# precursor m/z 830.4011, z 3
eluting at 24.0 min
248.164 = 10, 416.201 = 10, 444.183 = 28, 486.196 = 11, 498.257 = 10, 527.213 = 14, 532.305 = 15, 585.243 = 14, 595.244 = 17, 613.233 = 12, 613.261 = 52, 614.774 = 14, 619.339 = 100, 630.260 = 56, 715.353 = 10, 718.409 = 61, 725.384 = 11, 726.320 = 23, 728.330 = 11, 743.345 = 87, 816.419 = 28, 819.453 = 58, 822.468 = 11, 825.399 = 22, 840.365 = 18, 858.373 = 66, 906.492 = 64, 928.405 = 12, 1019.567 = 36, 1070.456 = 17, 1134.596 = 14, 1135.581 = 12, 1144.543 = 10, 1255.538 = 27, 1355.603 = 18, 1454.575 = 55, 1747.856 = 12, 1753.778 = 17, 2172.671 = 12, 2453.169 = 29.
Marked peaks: 248.164 = y2, 444.183 = b4, 532.305 = y5, 613.233 = b5-NH3, 613.261 = internal PDWVD, 619.339 = y6, 630.260 = b5, 715.353 = a6, 718.409 = y7, 726.320 = b6-NH3, 743.345 = b6, 816.419 = y15²⁺, 819.453 = y8, 840.365 = b7-H2O, 858.373 = b7, 906.492 = y9, 1019.567 = y10, 1070.456 = b9, 1134.596 = y11, 1355.603 = b11, 1753.778 = b15-H2O
Matches: {"TNNNWIDPDWVDLSTVSNGLTK": "almost certain"}
Calculated monoisotopic mass: 2488.1870 Da; Error: -2.2 ppm; Cleavages seen: 13 of 21; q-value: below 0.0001; Protein match: Vacuolar cation-transporting ATPase YPK9 (YPK9, Q12697); Position in protein: 443-464; Neutral mass: 2488.181 Da; Residues whose order the peaks leave open: T1-N4, P8-D9, W10-V11, N18-L20, T21-K22

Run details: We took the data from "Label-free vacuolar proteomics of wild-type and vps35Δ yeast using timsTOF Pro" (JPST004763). Taxonomy: Saccharomyces cerevisiae. Experimental condition: strain: BY4741; material: isolated vacuoles; genotype: vps35 deletion; time: stationary phase. Peptides were generated by digestion with trypsin. Data were collected on timsTOF Pro.